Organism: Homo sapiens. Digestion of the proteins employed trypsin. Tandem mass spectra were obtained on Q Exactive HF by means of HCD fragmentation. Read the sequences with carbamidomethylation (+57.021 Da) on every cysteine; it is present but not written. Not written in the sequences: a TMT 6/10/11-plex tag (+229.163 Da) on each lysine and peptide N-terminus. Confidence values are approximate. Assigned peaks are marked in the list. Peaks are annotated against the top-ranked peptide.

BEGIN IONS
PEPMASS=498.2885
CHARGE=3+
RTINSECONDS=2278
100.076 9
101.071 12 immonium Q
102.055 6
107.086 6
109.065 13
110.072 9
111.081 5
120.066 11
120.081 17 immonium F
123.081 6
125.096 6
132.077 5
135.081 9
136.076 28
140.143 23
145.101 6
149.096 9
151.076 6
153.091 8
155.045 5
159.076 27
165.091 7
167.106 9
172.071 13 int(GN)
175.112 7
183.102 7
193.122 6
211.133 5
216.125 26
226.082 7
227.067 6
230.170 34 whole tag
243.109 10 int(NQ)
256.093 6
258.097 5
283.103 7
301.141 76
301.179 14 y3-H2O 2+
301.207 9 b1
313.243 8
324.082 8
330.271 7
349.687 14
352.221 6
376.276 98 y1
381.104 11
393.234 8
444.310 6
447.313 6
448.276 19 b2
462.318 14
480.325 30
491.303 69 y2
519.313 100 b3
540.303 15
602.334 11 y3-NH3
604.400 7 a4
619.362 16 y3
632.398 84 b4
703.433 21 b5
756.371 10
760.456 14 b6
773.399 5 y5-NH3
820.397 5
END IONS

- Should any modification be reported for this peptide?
  No modification to report.

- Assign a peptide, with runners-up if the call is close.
  AFALAGNQDK, probability 0.99